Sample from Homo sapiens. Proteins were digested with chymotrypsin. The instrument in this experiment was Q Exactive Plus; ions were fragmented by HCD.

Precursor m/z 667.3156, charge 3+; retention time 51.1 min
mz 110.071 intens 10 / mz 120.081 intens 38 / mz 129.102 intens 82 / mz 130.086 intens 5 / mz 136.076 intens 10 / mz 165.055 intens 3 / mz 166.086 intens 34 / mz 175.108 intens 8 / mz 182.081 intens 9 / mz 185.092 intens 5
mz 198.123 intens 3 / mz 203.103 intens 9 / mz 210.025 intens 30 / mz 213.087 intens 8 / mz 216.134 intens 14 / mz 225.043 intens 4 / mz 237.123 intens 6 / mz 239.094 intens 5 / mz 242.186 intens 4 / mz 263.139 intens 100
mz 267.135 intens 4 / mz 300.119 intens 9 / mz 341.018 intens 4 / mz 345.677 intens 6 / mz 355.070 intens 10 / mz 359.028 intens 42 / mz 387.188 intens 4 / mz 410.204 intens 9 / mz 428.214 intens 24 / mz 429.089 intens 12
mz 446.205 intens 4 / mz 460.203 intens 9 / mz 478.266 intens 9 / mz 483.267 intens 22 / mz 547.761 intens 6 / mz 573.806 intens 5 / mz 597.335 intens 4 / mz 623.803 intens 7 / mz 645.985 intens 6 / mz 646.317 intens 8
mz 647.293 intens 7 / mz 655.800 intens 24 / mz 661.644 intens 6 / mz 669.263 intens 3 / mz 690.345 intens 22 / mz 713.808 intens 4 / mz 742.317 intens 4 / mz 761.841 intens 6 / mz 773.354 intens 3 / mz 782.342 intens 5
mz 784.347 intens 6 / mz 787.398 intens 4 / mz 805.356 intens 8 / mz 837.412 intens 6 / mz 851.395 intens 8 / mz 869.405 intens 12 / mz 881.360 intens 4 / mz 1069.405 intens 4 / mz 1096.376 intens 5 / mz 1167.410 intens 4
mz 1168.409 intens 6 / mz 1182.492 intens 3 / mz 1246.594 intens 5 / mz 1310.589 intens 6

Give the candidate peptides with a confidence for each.
KLEEM[Oxidation]GFKDTDPDSKPF - 0.99

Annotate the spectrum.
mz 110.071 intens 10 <none> / mz 120.081 intens 38 <imm. F> / mz 129.102 intens 82 <none> / mz 130.086 intens 5 <none> / mz 136.076 intens 10 <none> / mz 165.055 intens 3 <none> / mz 166.086 intens 34 <y1+> / mz 175.108 intens 8 <none> / mz 182.081 intens 9 <none> / mz 185.092 intens 5 <none>
mz 198.123 intens 3 <none> / mz 203.103 intens 9 <none> / mz 210.025 intens 30 <none> / mz 213.087 intens 8 <none> / mz 216.134 intens 14 <none> / mz 225.043 intens 4 <none> / mz 237.123 intens 6 <none> / mz 239.094 intens 5 <none> / mz 242.186 intens 4 <b2+> / mz 263.139 intens 100 <y2+>
mz 267.135 intens 4 <none> / mz 300.119 intens 9 <int PDS> / mz 341.018 intens 4 <none> / mz 345.677 intens 6 <y6++> / mz 355.070 intens 10 <none> / mz 359.028 intens 42 <none> / mz 387.188 intens 4 <none> / mz 410.204 intens 9 <none> / mz 428.214 intens 24 <int PDSK> / mz 429.089 intens 12 <none>
mz 446.205 intens 4 <none> / mz 460.203 intens 9 <int KDTD> / mz 478.266 intens 9 <y4+> / mz 483.267 intens 22 <none> / mz 547.761 intens 6 <b9++> / mz 573.806 intens 5 <none> / mz 597.335 intens 4 <none> / mz 623.803 intens 7 <none> / mz 645.985 intens 6 <parent-CH4SO+++> / mz 646.317 intens 8 <parent-CH4SO+++ M+1>
mz 647.293 intens 7 <b11-NH3++> / mz 655.800 intens 24 <b11++> / mz 661.644 intens 6 <parent-NH3+++> / mz 669.263 intens 3 <none> / mz 690.345 intens 22 <y6+> / mz 713.808 intens 4 <none> / mz 742.317 intens 4 <y13-NH3++> / mz 761.841 intens 6 <b13++> / mz 773.354 intens 3 <none> / mz 782.342 intens 5 <none>
mz 784.347 intens 6 <none> / mz 787.398 intens 4 <b7-CH4SO+> / mz 805.356 intens 8 <b14++> / mz 837.412 intens 6 <none> / mz 851.395 intens 8 <b7+> / mz 869.405 intens 12 <b15++> / mz 881.360 intens 4 <none> / mz 1069.405 intens 4 <none> / mz 1096.376 intens 5 <none> / mz 1167.410 intens 4 <none>
mz 1168.409 intens 6 <none> / mz 1182.492 intens 3 <none> / mz 1246.594 intens 5 <b11-CH4SO+> / mz 1310.589 intens 6 <b11+>

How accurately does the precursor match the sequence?
From the calculated m/z, 667.3154, an error of +0.3 ppm follows.

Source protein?
Septin-6 (SEPTIN6, Q14141), residues 302 to 318; the same sequence is also encoded elsewhere (other genes: 1).

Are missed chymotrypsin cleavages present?
Yes, 2: after L2 and F7.